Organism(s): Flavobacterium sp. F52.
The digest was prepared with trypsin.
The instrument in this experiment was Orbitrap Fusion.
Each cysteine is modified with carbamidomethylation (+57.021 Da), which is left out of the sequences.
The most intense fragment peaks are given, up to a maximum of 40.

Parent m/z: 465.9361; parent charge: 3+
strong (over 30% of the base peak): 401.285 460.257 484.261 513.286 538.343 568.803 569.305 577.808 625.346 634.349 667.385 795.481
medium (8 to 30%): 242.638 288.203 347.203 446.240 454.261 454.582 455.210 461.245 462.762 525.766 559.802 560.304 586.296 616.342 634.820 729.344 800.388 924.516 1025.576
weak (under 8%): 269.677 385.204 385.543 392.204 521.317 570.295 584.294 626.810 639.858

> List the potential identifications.
KLETEKEHLIR
Reliability: secure, 99%

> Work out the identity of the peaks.
| m/z | ion |
|---|---|
| 288.203 | y2 +IR |
| 401.285 | y3 +L |
| 538.343 | y4 +H |
| 269.677 | y4^2 |
| 667.385 | y5 +E |
| 795.481 | y6 +K |
| 924.516 | y7 +E |
| 462.762 | y7^2 |
| 1025.576 | y8 +T |
| 513.286 | y8^2 |
| 577.808 | y9^2 +E |
| 385.543 | y9^3 |
| 634.349 | y10^2 +L |
| 521.317 | y4-NH3 |
| 568.803 | y9-H2O^2 |
| 569.305 | y9-NH3^2 |
| 625.346 | y10-H2O^2 |
| 454.261 | b4-H2O |
| 584.294 | b5-NH3 |
| 460.257 | parent-NH3^3 |
Another precursor seems to contribute: KDRVDDALHATR, charge 3, m/z 466.25; its peaks: y3 347.203, y4 484.261, b6 729.344, b7 800.388